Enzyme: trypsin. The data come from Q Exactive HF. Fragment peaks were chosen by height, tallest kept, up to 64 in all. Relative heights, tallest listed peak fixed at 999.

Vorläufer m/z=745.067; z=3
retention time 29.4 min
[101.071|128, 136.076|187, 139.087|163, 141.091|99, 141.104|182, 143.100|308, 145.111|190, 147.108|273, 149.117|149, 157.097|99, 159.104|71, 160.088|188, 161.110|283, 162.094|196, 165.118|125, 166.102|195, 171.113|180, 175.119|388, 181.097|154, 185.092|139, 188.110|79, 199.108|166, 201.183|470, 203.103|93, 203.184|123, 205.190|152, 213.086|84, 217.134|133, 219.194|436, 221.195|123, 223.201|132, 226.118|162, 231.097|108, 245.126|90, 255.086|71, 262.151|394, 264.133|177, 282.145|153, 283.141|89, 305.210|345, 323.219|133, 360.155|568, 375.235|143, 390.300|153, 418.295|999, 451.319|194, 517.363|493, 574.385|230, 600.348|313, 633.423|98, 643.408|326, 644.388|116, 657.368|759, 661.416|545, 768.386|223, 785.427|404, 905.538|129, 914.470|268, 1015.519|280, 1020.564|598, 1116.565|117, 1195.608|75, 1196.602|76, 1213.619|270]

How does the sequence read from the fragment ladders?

Charge 3+ and m/z 745.067 put the neutral mass of the precursor at 2232.179 Da.

Beginning at water plus a proton (19.018), read the y ions from the C-terminus:
y1 175.119: +156.101 = R
y2 262.151: +87.032 = S
y3 375.235: +113.084 = L/I
y5 600.348: +225.113 = a mass that would fit P + Q
y6 657.368: +57.020 = G
y7 785.427: +128.059 = Q
y8 914.470: +129.043 = E
y9 1015.519: +101.049 = T
y10 1116.565: +101.046 = T
y11 1213.619: +97.054 = P
Going from the last y ion to the whole peptide (MH+): 1019.57 = residues not identified by this step

b series read N-terminus first; origin at a proton (1.007):
b1 418.295: +417.288 = L/I with the terminal +304.21
b2 517.363: +99.068 = V
b3 574.385: +57.022 = G
b4 661.416: +87.031 = S
b6 905.538: +244.122 = a mass that would fit F + P, or L/I + M
b7 1020.564: +115.026 = D

Together the steps give (itraq8)-LVGS[244.122]DPTTEQG[225.113]LSR, with each open stretch written as its mass. L is written for L/I.

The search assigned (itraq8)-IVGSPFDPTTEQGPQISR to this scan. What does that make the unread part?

244.122 Da is PF, whose residues add up to 244.121.
225.113 Da is PQ, whose residues add up to 225.111.
Peptide mass: 2232.169 Da (calculated).

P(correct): 99%
Fragment ions: 418.295: b1; 657.368: y6; 1020.564: b7; 360.155: int(PFD); 661.416: b4; 517.363: b2; 785.427: y7; 262.151: y2; 175.119: y1; 305.210: tag ion; 643.408: b4-18; 600.348: y5; 1015.519: y9; 1213.619: y11; 914.470: y8; 574.385: b3; 171.113: int(PT-28); 199.108: int(PT); 226.118: int(PQ); 181.097: int(PT-18); 390.300: a1; 375.235: y3; 185.092: int(SP); 905.538: b6; 101.071: imm(Q); 1116.565: y10; 231.097: int(TE); 157.097: int(VG); 633.423: a4; 203.103: int(TT); 245.126: y2-17; 283.141: int(QGP); 213.086: int(DP); 1196.602: y11-17; 1195.608: y11-18